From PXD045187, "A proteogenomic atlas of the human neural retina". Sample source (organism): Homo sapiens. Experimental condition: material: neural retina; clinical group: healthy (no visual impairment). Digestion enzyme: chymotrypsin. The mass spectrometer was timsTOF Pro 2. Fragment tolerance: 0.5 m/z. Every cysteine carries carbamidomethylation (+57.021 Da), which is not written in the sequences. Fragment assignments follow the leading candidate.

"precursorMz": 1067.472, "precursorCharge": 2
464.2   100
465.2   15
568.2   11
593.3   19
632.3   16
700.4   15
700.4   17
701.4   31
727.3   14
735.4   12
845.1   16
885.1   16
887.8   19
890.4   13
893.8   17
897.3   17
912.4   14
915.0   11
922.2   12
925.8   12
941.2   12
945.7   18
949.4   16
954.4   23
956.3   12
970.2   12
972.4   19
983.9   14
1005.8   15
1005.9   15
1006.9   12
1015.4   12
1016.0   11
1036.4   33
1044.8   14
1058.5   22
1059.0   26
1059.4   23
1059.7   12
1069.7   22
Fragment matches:
| m/z | ion |
|---|---|
| 464.2 | y5 |
| 949.4 | y9 |
| 1036.4 | y10 +S |
| 700.4 | b7 |
| 912.4 | b9 +PD |
| 1058.5 | precursor-H2O^2 |
| 465.2 | y5 M+1 |
Peptide call: LNSKAGEPDGESLDEQPSSSS (probable)
PTMs: none
Chemical formula: C85H136N24O40
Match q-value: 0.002
Protein: Cdc42 effector protein 4 (CDC42EP4, Q9H3Q1)
Taxon: Homo sapiens
Specificity: one end was not made by the enzyme
Stretches of unproven order: L1-E7, P8-D9, G10-E11, L13-Q16, P17-S21